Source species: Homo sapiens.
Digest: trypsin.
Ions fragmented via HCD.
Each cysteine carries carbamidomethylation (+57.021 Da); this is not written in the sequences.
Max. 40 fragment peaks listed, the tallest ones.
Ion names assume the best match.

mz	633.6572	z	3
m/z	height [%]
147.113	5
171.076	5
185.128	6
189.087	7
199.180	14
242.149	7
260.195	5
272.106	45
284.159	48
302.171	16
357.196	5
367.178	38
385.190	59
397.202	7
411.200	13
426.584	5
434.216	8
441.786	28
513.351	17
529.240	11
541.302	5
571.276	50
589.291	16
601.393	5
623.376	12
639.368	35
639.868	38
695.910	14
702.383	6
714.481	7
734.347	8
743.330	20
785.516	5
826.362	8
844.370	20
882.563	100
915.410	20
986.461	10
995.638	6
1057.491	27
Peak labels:
mz,ion
434.216,y3
571.276,y4
743.330,y6
844.370,y7
915.410,y8
986.461,y9
1057.491,y10
529.240,y10++
189.087,b2
302.171,b3
826.362,y7-H2O
734.347,y13-NH3++
171.076,b2-H2O
284.159,b3-H2O
Interpretation: TSLIQWLAAATGN[Deamidated]HCVR (very high, 99%)
Modified residues: deamidation on N13
Precursor mass error: +1.5 ppm
Matched intensity: 34%
Source protein: Midasin (MDN1, Q9NU22)
Residues whose order the peaks leave open: T1-S2, I4-L7, G12-N13, C15-R17